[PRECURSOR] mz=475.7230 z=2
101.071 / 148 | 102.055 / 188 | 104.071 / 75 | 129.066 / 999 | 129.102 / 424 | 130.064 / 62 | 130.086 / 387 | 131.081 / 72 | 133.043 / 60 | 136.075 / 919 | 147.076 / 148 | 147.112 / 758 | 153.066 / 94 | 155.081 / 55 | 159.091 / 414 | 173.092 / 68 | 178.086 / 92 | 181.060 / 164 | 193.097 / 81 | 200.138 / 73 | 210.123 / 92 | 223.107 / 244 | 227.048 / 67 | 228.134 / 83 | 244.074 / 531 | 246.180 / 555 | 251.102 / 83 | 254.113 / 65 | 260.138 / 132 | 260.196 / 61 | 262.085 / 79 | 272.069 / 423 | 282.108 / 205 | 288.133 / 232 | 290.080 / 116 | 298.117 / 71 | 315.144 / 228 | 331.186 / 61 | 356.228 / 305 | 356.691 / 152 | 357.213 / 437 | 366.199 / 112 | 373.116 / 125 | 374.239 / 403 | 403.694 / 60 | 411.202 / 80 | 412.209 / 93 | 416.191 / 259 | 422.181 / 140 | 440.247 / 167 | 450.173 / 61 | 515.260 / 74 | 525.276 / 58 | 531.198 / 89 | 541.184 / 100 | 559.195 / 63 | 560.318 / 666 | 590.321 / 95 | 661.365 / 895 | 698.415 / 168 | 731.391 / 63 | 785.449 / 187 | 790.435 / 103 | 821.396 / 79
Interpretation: EC(cam)TWQVK
Estimated confidence: near certain, 99%
PTMs: carbamidomethylation on C2
Elemental formula: C41H63N11O13S
Monoisotopic mass: 949.4328 Da
Mass error: -1.4 ppm
Cleavages seen: 6 of 6
Order not shown by the fragments: none
Labelled peaks:
101.071 / 148 [immonium Q] | 102.055 / 188 [a1] | 104.071 / 75 [?] | 129.066 / 999 [?] | 129.102 / 424 [y1-H2O] | 130.064 / 62 [?] | 130.086 / 387 [y1-NH3] | 131.081 / 72 [?] | 133.043 / 60 [immonium C(cam)] | 136.075 / 919 [?] | 147.076 / 148 [?] | 147.112 / 758 [y1] | 153.066 / 94 [?] | 155.081 / 55 [?] | 159.091 / 414 [immonium W] | 173.092 / 68 [?] | 178.086 / 92 [?] | 181.060 / 164 [?] | 193.097 / 81 [?] | 200.138 / 73 [internal-QV-CO] | 210.123 / 92 [?] | 223.107 / 244 [?] | 227.048 / 67 [?] | 228.134 / 83 [internal-QV] | 244.074 / 531 [?] | 246.180 / 555 [y2] | 251.102 / 83 [?] | 254.113 / 65 [?] | 260.138 / 132 [internal-TW-CO] | 260.196 / 61 [?] | 262.085 / 79 [a2] | 272.069 / 423 [b2-H2O] | 282.108 / 205 [?] | 288.133 / 232 [internal-TW] | 290.080 / 116 [b2] | 298.117 / 71 [?] | 315.144 / 228 [internal-WQ] | 331.186 / 61 [y5++] | 356.228 / 305 [y3-H2O] | 356.691 / 152 [?] | 357.213 / 437 [y3-NH3] | 366.199 / 112 [?] | 373.116 / 125 [b3-H2O] | 374.239 / 403 [y3] | 403.694 / 60 [?] | 411.202 / 80 [y6++] | 412.209 / 93 [?] | 416.191 / 259 [internal-TWQ] | 422.181 / 140 [?] | 440.247 / 167 [?] | 450.173 / 61 [?] | 515.260 / 74 [internal-TWQV] | 525.276 / 58 [?] | 531.198 / 89 [?] | 541.184 / 100 [?] | 559.195 / 63 [b4-H2O] | 560.318 / 666 [y4] | 590.321 / 95 [?] | 661.365 / 895 [y5] | 698.415 / 168 [?] | 731.391 / 63 [?] | 785.449 / 187 [?] | 790.435 / 103 [?] | 821.396 / 79 [y6]

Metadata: Derived from Homo sapiens. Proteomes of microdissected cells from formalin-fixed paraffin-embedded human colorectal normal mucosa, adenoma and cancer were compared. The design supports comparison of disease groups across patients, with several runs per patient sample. Conditions of this sample: material: colorectal tissue, microdissected cells (FFPE); clinical group: normal mucosa. Digested with trypsin. Fragmentation method: HCD.